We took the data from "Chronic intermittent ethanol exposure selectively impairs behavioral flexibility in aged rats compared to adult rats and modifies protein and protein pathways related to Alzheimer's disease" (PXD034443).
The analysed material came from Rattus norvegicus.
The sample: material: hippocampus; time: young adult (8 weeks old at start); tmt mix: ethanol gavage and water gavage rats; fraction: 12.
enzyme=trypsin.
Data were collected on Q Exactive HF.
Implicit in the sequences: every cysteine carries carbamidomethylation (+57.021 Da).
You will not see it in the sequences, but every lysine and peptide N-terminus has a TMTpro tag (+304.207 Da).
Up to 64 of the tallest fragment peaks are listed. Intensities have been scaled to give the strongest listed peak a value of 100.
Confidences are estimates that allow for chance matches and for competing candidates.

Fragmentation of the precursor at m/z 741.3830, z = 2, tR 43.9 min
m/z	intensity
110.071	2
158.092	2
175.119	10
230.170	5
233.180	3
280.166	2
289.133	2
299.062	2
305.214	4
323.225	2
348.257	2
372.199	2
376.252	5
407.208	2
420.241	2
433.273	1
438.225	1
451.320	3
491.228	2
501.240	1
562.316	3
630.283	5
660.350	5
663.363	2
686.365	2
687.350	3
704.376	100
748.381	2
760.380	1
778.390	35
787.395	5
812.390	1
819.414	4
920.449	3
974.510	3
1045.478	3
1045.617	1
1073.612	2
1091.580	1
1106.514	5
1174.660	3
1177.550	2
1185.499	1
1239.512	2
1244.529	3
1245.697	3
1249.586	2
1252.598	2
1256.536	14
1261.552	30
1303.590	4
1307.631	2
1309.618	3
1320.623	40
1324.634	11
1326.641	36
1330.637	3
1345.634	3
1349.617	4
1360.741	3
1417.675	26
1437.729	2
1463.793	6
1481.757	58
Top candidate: AGETDPVTTMR
Probability correct: 0.99
Other possibilities: none in contention
Modifications: only the fixed ones; Calculated mass: 1480.7516 Da; Backbone bonds with an ion: 8 of 10; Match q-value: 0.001; Protein's organism: Rattus norvegicus; Neutral mass: 1480.751 Da; Peptide ends: one end was not made by the enzyme
Ions assigned: 158.092 y1-NH3; 175.119 y1; 289.133 y2-NH3; 305.214 tag ion; 348.257 a1; 376.252 b1; 407.208 y3; 433.273 b2; 491.228 y4-NH3; 562.316 b3; 663.363 b4; 686.365 y6-H2O; 687.350 y6-NH3; 704.376 y6; 760.380 b5-H2O; 778.390 b5; 920.449 y8; 974.510 b7; 1106.514 y10; 1481.757 parent